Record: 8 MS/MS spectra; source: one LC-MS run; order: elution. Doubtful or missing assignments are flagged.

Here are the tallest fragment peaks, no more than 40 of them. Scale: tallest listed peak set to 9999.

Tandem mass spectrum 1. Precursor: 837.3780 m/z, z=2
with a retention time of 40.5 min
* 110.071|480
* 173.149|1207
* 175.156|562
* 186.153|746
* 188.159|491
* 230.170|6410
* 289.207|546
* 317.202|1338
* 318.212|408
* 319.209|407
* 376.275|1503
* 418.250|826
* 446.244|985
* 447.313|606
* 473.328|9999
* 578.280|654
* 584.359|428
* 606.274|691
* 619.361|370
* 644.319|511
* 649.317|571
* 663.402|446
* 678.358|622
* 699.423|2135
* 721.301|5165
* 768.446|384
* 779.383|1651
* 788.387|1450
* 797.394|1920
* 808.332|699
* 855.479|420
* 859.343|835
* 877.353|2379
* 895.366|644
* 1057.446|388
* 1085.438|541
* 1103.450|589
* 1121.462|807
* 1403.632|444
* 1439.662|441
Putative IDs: {"[TMT6plex]-SEC[Carbamidomethyl]DSS[Phospho]PEPK[TMT6plex]": "99%"}
Monoisotopic mass: 1672.7421 Da
Bonds covered: 8 of 9
From protein: Serine/arginine repetitive matrix protein 2 (SRRM2, Q9UQ35)
Protein's organism: Homo sapiens
Peaks accounted for:
- 376.275: y1
- 473.328: y2
- 699.423: y4
- 317.202: b1
- 446.244: b2
- 606.274: b3
- 721.301: b4
- 808.332: b5
- 584.359: y3-H2O
- 768.446: y5-H3PO4
- 855.479: y6-H3PO4
- 877.353: b6-H3PO4
- 1103.450: b8-H3PO4
- 289.207: a1
- 418.250: a2
- 578.280: a3
- 788.387: precursor-H3PO4++
- 230.170: cleaved tag

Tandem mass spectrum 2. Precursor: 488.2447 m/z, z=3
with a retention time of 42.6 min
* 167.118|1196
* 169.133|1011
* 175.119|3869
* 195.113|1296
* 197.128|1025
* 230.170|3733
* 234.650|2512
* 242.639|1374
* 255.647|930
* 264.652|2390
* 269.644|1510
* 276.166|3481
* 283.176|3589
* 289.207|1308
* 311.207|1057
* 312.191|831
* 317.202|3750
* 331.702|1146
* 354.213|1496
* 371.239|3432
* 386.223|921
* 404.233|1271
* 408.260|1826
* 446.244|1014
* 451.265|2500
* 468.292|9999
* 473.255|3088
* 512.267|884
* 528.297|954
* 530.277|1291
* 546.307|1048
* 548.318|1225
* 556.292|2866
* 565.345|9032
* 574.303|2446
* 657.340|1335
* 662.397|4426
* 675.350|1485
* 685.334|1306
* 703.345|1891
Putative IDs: {"[TMT6plex]-SSS[Phospho]TEPPPPVR": "65%", "[TMT6plex]-SSST[Phospho]EPPPPVR": "30%"}
From protein: Cleavage and polyadenylation specificity factor subunit 7 (CPSF7, Q8N684)
Protein's organism: Homo sapiens
Peaks accounted for for the leading candidate:
- 175.119: y1
- 371.239: y3
- 468.292: y4
- 234.650: y4++
- 565.345: y5
- 283.176: y5++
- 662.397: y6
- 331.702: y6++
- 317.202: b1
- 404.233: b2
- 354.213: y3-NH3
- 451.265: y4-NH3
- 548.318: y5-NH3
- 386.223: b2-H2O
- 473.255: b3-H3PO4
- 574.303: b4-H3PO4
- 703.345: b5-H3PO4
- 289.207: a1
- 167.118: int. PP-CO
- 169.133: int. PV-CO
- 195.113: int. PP
- 197.128: int. PV
- 230.170: cleaved tag

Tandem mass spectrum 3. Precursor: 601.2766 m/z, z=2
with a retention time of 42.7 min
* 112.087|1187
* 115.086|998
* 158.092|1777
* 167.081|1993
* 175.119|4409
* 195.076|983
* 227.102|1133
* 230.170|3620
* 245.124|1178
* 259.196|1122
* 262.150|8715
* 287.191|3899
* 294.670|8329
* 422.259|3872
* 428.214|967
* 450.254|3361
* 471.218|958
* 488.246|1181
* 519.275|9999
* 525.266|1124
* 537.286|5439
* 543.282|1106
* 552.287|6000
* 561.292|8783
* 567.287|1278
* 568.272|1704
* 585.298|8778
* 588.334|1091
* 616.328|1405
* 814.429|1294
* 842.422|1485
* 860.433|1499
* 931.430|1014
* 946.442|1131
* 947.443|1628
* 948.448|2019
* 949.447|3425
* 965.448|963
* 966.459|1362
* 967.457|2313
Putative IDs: {"[TMT6plex]-GYS[Phospho]PPESR": "99%"}
Monoisotopic mass: 1200.5379 Da
Bonds covered: 6 of 7
From protein: Isoform 3 of E3 ubiquitin-protein ligase TRIP12 (TRIP12, Q14669-3)
Protein's organism: Homo sapiens
Peaks accounted for:
- 175.119: y1
- 262.150: y2
- 488.246: y4
- 585.298: y5
- 287.191: b1
- 450.254: b2
- 158.092: y1-NH3
- 245.124: y2-NH3
- 471.218: y4-NH3
- 567.287: y5-H2O
- 568.272: y5-NH3
- 519.275: b3-H3PO4
- 616.328: b4-H3PO4
- 842.422: b6-H3PO4
- 259.196: a1
- 422.259: a2
- 552.287: precursor-H3PO4++
- 227.102: int. PE
- 112.087: immonium R-NH3
- 230.170: cleaved tag

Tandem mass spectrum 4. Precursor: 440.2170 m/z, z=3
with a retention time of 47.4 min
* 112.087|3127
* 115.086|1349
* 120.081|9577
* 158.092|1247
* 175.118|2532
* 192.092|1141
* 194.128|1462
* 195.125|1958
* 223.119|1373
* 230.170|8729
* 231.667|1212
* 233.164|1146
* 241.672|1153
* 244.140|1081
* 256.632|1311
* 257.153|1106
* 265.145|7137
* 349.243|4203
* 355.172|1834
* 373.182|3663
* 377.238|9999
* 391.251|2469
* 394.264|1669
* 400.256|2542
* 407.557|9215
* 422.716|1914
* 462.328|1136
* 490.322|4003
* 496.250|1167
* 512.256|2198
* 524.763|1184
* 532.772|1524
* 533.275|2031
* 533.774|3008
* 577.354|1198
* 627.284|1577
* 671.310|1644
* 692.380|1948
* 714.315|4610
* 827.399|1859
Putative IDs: {"[TMT6plex]-FISDRES[Phospho]R": "99%"}
Monoisotopic mass: 1317.6281 Da
Bonds covered: 5 of 7
From protein: Sodium-coupled neutral amino acid symporter 1 (SLC38A1, Q9H2H9)
Protein's organism: Homo sapiens
Peaks accounted for:
- 175.118: y1
- 377.238: b1
- 490.322: b2
- 577.354: b3
- 692.380: b4
- 158.092: y1-NH3
- 244.140: y2-H3PO4
- 373.182: y3-H3PO4
- 265.145: y4-H3PO4++
- 422.716: y7-H3PO4++
- 349.243: a1
- 462.328: a2
- 407.557: precursor-H3PO4+++
- 112.087: immonium R-NH3
- 120.081: immonium F
- 230.170: cleaved tag

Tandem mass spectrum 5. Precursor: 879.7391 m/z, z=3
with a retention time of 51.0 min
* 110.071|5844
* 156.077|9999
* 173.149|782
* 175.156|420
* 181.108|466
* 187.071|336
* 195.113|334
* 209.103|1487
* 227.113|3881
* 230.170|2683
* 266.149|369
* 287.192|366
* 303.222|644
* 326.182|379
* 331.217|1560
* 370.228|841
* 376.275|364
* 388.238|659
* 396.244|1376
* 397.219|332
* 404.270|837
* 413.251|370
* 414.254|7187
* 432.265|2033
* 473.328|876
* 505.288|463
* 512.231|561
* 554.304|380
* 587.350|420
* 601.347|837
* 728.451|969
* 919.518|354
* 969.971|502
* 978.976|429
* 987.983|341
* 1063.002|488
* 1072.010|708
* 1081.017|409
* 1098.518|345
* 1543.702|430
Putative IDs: {"[TMT6plex]-TTPPPGRPPAPSS[Phospho]EEEDGEAVAH": "50%", "[TMT6plex]-TTPPPGRPPAPS[Phospho]SEEEDGEAVAH": "40%"}
From protein: Protein LRATD2 (LRATD2, Q96KN1)
Protein's organism: Homo sapiens
Peaks accounted for for the leading candidate:
- 156.077: y1
- 227.113: y2
- 326.182: y3
- 397.219: y4
- 331.217: b1
- 432.265: b2
- 601.347: b10++
- 209.103: y2-H2O
- 414.254: b2-H2O
- 919.518: b7-NH3
- 978.976: b17-H3PO4++
- 1072.010: b19-H3PO4++
- 303.222: a1
- 404.270: a2
- 187.071: int. GE
- 195.113: int. PP
- 266.149: int. PPA
- 505.288: int. PPPGR
- 110.071: immonium H
- 230.170: cleaved tag

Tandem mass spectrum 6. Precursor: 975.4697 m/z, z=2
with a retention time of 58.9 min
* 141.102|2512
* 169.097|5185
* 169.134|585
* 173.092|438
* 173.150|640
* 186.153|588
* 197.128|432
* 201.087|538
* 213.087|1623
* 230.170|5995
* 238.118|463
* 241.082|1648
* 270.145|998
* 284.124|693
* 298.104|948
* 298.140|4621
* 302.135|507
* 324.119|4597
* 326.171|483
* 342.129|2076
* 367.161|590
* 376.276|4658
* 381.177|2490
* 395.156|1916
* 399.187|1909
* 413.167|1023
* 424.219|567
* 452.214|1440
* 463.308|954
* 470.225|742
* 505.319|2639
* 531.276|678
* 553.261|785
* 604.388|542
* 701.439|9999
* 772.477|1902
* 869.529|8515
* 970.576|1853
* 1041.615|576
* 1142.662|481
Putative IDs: {"[Acetyl]-S[Phospho]ETAPAETATPAPVEK[TMT6plex]": "65%", "[Acetyl]-SET[Phospho]APAETATPAPVEK[TMT6plex]": "30%"}
From protein: Histone H1.5 (H1-5, P16401)
Protein's organism: Homo sapiens
Peaks accounted for for the leading candidate:
- 376.276: y1
- 505.319: y2
- 604.388: y3
- 701.439: y4
- 772.477: y5
- 869.529: y6
- 970.576: y7
- 1041.615: y8
- 1142.662: y9
- 241.082: b2-H3PO4
- 342.129: b3-H3PO4
- 413.167: b4-H3PO4
- 141.102: int. AP-CO
- 169.097: int. AP
- 169.134: int. PV-CO
- 173.092: int. TA
- 197.128: int. PV
- 201.087: int. AE
- 270.145: int. TAP
- 284.124: int. ETA-H2O
- 298.140: int. PAE
- 302.135: int. ETA
- 326.171: int. PVE
- 399.187: int. ETAP
- 470.225: int. PAETA
- 230.170: cleaved tag

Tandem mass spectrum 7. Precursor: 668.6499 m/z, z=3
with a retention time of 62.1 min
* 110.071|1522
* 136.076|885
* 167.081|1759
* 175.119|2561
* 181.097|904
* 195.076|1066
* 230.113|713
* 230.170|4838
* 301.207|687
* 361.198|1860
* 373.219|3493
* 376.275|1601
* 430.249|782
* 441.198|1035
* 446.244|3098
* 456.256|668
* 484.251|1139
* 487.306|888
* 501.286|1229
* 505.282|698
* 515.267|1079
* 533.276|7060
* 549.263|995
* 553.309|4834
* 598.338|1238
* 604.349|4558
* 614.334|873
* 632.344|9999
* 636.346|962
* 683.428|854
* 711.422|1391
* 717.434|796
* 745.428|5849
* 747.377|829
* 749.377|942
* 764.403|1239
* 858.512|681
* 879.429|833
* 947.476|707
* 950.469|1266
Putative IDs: {"[TMT6plex]-TDSVIIADQT[Phospho]PT[Phospho]PTR": "90%", "[TMT6plex]-TDSVIIADQT[Phospho]PTPT[Phospho]R": "5%"}
Monoisotopic mass: 2002.9217 Da
Bonds covered: 7 of 14
From protein: Cyclic AMP-dependent transcription factor ATF-7 (ATF7, P17544)
Protein's organism: Homo sapiens
Peaks accounted for for the leading candidate:
- 175.119: y1
- 373.219: y3
- 446.244: b2
- 533.276: b3
- 632.344: b4
- 745.428: b5
- 858.512: b6
- 456.256: y4-H3PO4
- 553.309: y5-H3PO4
- 515.267: b3-H2O
- 614.334: b4-H2O
- 505.282: a3
- 604.349: a4
- 717.434: a5
- 230.170: cleaved tag

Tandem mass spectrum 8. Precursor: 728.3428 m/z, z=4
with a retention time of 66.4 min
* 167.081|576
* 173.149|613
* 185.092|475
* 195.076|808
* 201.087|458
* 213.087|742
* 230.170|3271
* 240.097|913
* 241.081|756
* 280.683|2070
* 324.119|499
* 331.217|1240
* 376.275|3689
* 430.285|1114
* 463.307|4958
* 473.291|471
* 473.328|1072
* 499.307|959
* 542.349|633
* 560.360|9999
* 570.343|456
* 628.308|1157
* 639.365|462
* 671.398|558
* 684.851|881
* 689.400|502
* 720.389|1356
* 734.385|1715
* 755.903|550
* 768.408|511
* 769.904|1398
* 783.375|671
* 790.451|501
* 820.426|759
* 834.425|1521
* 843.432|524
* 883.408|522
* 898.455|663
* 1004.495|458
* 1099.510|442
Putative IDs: {"[TMT6plex]-TVS[Phospho]AS[Phospho]ESEDRLVAEQETEPSK[TMT6plex]": "50%", "[TMT6plex]-TVS[Phospho]ASES[Phospho]EDRLVAEQETEPSK[TMT6plex]": "45%"}
From protein: Cell cycle progression protein 1 (CCPG1, Q9ULG6)
Protein's organism: Homo sapiens
Peaks accounted for for the leading candidate:
- 376.275: y1
- 463.307: y2
- 560.360: y3
- 280.683: y3++
- 689.400: y4
- 790.451: y5
- 331.217: b1
- 430.285: b2
- 542.349: y3-H2O
- 671.398: y4-H2O
- 499.307: b3-H3PO4
- 570.343: b4-H3PO4
- 783.375: b12-H3PO4++
- 883.408: b14-H3PO4++
- 167.081: int. PS-H2O
- 185.092: int. PS
- 201.087: int. AE
- 230.170: cleaved tag

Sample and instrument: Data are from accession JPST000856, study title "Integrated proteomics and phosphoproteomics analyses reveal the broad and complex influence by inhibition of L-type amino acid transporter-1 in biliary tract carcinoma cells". Taxon: Homo sapiens. The sample: strain: KKU-055; material: biliary tract cancer cells; extract: IMAC phosphopeptide enrichment. Cleaved with trypsin. Data were collected on Q Exactive.